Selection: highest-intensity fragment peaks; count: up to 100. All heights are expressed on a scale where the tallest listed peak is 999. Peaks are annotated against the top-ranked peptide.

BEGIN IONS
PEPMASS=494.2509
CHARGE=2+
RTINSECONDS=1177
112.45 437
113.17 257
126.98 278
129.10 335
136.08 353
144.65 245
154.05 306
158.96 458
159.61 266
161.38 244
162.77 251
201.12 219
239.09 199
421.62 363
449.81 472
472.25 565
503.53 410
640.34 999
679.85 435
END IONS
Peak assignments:
472.25  y5
640.34  y7
201.12  b2
129.10  y1-H2O
Sequence: ISM[Oxidation]PAGPNGK
Match confidence: 90%
Mods: oxidation on M3 | Calculated mass: 986.4855 Da | Error: +1.8 ppm | Matched intensity: 30% | Order not shown by the fragments: I1-S2, P4-A5, G6-K10

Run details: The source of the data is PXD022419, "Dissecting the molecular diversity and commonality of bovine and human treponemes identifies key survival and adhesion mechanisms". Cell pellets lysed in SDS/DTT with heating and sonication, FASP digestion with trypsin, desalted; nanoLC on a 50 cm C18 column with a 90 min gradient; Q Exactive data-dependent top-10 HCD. Sample conditions: organism: Treponema pedis; material: cell pellet. Digestion of the proteins employed trypsin. Instrument for these spectra: Q Exactive.